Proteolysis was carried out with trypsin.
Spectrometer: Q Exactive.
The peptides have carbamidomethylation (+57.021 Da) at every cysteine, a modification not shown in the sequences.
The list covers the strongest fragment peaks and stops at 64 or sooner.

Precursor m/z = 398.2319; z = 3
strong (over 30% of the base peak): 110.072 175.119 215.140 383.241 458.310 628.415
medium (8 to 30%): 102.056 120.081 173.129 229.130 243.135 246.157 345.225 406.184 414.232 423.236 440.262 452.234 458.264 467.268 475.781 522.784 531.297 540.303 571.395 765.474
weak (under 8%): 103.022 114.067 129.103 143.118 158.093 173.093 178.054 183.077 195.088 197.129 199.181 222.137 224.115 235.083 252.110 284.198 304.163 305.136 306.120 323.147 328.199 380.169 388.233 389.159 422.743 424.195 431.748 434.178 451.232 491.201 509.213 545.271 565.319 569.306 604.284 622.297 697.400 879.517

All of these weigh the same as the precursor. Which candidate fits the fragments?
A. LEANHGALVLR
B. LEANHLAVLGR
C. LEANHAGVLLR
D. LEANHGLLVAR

Answer: D
Matched b and y ion counts: 11 for A, 10 for B, 9 for C and 14 for D.

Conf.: 0.99
Interpreted peaks: 102.056: immonium E; 110.072: immonium H; 158.093: y1-NH3; 175.119: y1; 195.088: int. HG; 215.140: a2; 224.115: int. NH-CO; 229.130: y2-NH3; 243.135: b2; 246.157: y2; 252.110: int. NH; 284.198: int. GLL; 323.147: int. ANH; 328.199: y3-NH3; 345.225: y3; 380.169: int. ANHG; 383.241: y7^2; 431.748: y8-NH3^2; 440.262: y8^2; 458.310: y4; 467.268: y9-NH3^2; 475.781: y9^2; 531.297: y10-H2O^2; 540.303: y10^2; 571.395: y5; 604.284: b6-H2O; 622.297: b6; 628.415: y6; 765.474: y7; 879.517: y8